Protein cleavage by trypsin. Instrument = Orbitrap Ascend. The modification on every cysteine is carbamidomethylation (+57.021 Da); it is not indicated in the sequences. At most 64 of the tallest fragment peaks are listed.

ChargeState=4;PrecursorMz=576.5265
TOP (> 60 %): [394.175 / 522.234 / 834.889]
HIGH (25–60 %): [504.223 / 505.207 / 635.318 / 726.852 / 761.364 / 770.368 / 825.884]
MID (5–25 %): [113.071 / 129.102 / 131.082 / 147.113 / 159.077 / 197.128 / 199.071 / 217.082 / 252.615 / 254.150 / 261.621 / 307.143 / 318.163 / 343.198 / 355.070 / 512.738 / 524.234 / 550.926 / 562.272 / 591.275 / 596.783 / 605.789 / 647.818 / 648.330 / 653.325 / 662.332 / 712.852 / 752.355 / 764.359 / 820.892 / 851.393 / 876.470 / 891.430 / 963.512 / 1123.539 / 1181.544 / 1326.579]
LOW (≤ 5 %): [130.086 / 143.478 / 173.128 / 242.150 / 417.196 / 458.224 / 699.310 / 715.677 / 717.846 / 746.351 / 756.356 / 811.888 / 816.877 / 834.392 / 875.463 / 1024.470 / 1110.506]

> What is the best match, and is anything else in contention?
#1 GTIAN(+0.98)DKGEHVSIESEIQSCK [95%]

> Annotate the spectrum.
m/z 129.102: y1-H2O
m/z 130.086: y1-NH3
m/z 131.082: a2
m/z 147.113: y1
m/z 159.077: b2
m/z 199.071: int ES-H2O
m/z 217.082: int ES
m/z 242.150: int IQ
m/z 252.615: y4-H2O^2
m/z 254.150: b3-H2O
m/z 261.621: y4^2
m/z 307.143: y2
m/z 318.163: y5^2
m/z 343.198: b4
m/z 394.175: y3
m/z 417.196: y7-H2O^2
m/z 458.224: b5
m/z 504.223: y4-H2O
m/z 505.207: y4-NH3
m/z 512.738: b10^2
m/z 522.234: y4
m/z 562.272: b11^2
m/z 596.783: b12-H2O^2
m/z 605.789: b12^2
m/z 635.318: y5
m/z 653.325: b13-H2O^2
m/z 662.332: b13^2
m/z 715.677: y19^3
m/z 717.846: b14-H2O^2
m/z 726.852: b14^2
m/z 746.351: y6-H2O
m/z 761.364: b15-H2O^2
m/z 764.359: y6
m/z 770.368: b15^2
m/z 825.884: b16-H2O^2
m/z 834.889: b16^2
m/z 851.393: y7
m/z 891.430: b17^2
m/z 1024.470: b10
m/z 1123.539: b11

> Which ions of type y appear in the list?
y1, y2, y3, y4, y5, y6, y7 and y19.

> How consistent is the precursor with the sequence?
m/z calculated: 576.5260. Resulting error: +0.9 ppm.

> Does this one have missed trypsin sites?
The chain stayed uncut after K7, which makes 1.

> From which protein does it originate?
Mitotic chromosome and X-chromosome-associated protein mix-1 (mix-1, Q09591), residues 385 to 405.